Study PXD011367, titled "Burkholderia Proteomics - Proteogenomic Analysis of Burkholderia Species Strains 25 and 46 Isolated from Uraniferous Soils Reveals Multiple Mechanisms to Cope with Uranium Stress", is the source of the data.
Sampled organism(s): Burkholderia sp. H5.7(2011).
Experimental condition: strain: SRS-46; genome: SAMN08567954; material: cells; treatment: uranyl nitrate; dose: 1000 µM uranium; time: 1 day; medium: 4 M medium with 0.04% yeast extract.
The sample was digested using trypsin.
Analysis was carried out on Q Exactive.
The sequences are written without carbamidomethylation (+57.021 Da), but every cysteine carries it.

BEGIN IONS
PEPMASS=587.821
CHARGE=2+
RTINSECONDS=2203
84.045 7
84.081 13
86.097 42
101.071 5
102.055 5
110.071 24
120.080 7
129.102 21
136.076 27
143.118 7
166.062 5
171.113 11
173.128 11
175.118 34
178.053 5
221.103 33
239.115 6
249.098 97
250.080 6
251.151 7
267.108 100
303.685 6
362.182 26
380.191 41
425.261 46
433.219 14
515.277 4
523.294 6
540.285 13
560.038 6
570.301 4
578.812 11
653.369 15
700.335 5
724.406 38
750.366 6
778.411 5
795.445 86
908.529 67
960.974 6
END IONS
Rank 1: EHLAALDHLR
Estimated confidence: 99%
Backbone bonds with an ion: 8 of 9
Observed mass: 1173.627 Da
Order not fixed by the main ion series: H8-L9
Ion assignments: 267.108 [b2] | 249.098 [b2-H2O] | 795.445 [y7] | 908.529 [y8] | 425.261 [y3] | 86.097 [L/I immonium] | 380.191 [b3] | 724.406 [y6] | 175.118 [y1] | 362.182 [b3-H2O] | 110.071 [H immonium] | 653.369 [y5] | 433.219 [b4-H2O] | 540.285 [y4] | 578.812 [precursor-H2O(2+)] | 251.151 [internal-HL] | 84.045 [E-H2O immonium] | 523.294 [y9(2+)] | 239.115 [a2] | 750.366 [b7] | 102.055 [a1] | 778.411 [y7-NH3]